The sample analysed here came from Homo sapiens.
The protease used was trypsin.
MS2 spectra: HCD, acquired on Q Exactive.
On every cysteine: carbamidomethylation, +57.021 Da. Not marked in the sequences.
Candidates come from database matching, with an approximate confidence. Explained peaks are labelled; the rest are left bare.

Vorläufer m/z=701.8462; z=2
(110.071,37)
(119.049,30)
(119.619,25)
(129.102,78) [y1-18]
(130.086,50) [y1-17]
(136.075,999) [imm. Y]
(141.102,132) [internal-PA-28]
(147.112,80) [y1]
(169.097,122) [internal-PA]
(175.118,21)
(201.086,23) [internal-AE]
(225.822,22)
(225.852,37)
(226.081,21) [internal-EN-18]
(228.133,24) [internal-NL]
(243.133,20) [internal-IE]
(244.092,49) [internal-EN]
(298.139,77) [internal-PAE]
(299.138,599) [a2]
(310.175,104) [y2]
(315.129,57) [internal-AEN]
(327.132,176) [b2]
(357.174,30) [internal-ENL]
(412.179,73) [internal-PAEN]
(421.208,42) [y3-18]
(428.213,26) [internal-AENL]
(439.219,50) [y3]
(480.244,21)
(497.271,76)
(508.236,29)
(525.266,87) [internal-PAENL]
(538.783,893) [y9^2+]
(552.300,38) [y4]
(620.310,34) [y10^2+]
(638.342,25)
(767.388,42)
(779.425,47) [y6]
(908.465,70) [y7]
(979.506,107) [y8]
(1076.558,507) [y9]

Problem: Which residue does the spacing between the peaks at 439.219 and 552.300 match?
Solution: Observed difference: 113.081. Matching residue: leucine or isoleucine (L/I). Residue mass: 113.084.

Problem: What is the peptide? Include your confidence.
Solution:
  YYPAENLIEYK (confidence 99%)

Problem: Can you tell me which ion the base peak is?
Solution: Peak m/z 136.075 -> imm. Y: the immonium ion of tyrosine.